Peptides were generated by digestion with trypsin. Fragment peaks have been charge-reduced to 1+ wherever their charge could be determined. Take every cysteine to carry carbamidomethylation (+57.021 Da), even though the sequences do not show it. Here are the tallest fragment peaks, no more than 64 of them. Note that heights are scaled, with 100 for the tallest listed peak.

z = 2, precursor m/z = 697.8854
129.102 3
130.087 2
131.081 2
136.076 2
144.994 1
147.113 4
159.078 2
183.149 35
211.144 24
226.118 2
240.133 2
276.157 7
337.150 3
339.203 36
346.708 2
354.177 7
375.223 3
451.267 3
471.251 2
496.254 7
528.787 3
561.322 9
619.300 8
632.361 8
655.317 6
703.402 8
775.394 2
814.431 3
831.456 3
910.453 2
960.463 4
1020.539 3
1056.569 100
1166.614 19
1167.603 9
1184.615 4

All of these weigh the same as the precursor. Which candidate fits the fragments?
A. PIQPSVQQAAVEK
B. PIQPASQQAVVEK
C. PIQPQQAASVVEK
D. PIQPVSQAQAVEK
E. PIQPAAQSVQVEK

Candidate C. Looking at matched b and y ions, we get 9 for A, 9 for B, 13 for C, 9 for D and 9 for E.

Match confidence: secure, 99%
Explained peaks: 129.102: y1-H2O | 130.087: y1-NH3 | 131.081: internal-AS-CO | 147.113: y1 | 159.078: internal-AS | 183.149: a2 | 211.144: b2 | 226.118: internal-QP | 276.157: y2 | 339.203: b3 | 354.177: internal-QPQ | 375.223: y3 | 471.251: y9-H2O^2+ | 496.254: internal-PQQAA | 528.787: y10^2+ | 561.322: y5 | 632.361: y6 | 703.402: y7 | 814.431: y8-NH3 | 831.456: y8 | 1020.539: b10 | 1056.569: y10 | 1166.614: y11-H2O | 1167.603: y11-NH3 | 1184.615: y11